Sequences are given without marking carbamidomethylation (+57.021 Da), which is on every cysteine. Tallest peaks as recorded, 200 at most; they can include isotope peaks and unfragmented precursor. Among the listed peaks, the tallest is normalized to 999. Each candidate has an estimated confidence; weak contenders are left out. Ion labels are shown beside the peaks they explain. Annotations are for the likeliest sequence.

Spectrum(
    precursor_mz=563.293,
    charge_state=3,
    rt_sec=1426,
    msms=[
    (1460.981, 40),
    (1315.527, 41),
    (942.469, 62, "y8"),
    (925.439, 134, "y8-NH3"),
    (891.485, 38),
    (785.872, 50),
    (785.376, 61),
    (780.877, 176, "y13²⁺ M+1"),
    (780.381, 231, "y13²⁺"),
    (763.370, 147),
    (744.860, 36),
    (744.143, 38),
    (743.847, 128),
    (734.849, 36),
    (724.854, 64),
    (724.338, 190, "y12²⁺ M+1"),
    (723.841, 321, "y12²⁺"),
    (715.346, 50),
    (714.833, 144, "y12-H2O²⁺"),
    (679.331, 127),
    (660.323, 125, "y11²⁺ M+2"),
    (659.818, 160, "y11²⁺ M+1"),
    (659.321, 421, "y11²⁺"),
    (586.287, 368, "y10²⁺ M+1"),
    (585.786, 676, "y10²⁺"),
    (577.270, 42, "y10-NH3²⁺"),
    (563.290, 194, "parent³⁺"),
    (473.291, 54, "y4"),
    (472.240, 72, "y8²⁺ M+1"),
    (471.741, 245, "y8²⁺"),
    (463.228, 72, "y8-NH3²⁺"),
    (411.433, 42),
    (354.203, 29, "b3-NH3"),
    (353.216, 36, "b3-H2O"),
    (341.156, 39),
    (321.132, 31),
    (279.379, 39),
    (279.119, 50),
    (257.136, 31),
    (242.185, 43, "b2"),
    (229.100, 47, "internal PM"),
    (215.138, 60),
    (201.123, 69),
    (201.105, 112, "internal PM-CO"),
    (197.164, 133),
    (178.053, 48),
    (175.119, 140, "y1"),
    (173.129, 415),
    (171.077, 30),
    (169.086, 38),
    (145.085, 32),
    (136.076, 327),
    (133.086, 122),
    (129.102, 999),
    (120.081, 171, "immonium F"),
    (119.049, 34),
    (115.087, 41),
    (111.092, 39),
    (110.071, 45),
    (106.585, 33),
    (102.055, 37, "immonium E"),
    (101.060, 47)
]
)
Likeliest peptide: KIEFPMPNEEARAR
Probability: 0.99
Mods: none
Formula: C73H118N22O22S
Bonds covered: 7 of 13
Source protein: 26S proteasome regulatory subunit 6A (PSMC3, P17980)
Residues: 351-364
Organism: Homo sapiens
Precursor neutral mass: 1686.857 Da
Order taken from the database: P5-M6, P7-E10, A11-A13

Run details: Derived from Homo sapiens. Proteins were digested with trypsin. Fragment ions were generated by HCD.